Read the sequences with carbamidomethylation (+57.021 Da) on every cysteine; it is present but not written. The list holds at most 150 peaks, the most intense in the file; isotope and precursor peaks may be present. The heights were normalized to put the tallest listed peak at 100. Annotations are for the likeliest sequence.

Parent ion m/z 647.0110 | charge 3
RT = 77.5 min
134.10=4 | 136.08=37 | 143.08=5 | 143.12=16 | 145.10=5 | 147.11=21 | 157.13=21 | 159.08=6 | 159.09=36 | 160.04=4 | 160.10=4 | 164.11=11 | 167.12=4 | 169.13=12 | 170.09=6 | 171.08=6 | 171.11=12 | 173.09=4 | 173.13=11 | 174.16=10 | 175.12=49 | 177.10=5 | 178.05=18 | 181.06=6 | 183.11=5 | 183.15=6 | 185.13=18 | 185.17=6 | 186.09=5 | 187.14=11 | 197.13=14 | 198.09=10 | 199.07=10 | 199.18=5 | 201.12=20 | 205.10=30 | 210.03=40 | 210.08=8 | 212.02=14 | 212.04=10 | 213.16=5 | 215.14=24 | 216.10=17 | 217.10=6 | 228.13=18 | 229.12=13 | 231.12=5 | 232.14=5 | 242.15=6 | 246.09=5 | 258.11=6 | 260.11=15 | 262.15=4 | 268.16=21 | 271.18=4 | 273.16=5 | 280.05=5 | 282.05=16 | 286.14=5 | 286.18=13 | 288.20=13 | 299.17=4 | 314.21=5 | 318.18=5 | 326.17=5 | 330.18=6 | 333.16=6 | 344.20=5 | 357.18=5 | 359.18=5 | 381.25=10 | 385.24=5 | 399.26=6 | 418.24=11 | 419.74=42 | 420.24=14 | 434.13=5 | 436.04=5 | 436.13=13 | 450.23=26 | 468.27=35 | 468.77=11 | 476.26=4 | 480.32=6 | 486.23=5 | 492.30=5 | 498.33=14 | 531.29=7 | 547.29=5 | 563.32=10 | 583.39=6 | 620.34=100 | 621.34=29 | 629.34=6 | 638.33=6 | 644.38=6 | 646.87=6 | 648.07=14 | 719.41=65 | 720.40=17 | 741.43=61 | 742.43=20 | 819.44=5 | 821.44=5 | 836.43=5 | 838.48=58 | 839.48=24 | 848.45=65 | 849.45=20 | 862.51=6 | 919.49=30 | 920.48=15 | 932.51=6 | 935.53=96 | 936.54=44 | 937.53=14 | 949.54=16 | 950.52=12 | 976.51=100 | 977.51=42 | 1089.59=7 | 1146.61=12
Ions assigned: a2 = 157.13, b2-18 = 167.12, y1 = 175.12, b2 = 185.13, b3-18 = 268.16, b3 = 286.18, TLV internal = 314.21, LVM internal = 344.20, QVE internal = 357.18, VMQ internal = 359.18, b4-18 = 381.25, ATLV internal = 385.24, b4 = 399.26, y7(2+) = 419.74, y7(2+) M+1 = 420.24, y8(2+) = 468.27, y8(2+) M+1 = 468.77, b5-18 = 480.32, b5 = 498.33, y4 = 531.29, y5 = 644.38, y6 = 741.43, y6 M+1 = 742.43, y7 = 838.48, y7 M+1 = 839.48, y8 = 935.53, y8 M+1 = 936.54
Plausible peptides:
* LATLVMQSCPPPLQVER (prob. 99%)
Mods: only the fixed ones
Precursor error: +2.3 ppm
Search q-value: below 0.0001
Protein match: RING-type E3 ubiquitin transferase (BN1205_079755, V5BD48)
Location: 563-579
Taxon: Toxoplasma gondii
Measured neutral mass: 1938.011 Da

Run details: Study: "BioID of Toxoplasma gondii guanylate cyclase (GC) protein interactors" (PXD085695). Species: Toxoplasma gondii RH. Conditions of this sample: strain: RH; material: tachyzoites (purified from human foreskin fibroblasts); treatment: biotin 160 µM; time: 18 h; medium: D10 medium on human foreskin fibroblasts; extract: streptavidin pull-down of biotinylated proteins, on-bead trypsin digest. Digestion: trypsin. Mass spectrometer used: Q Exactive.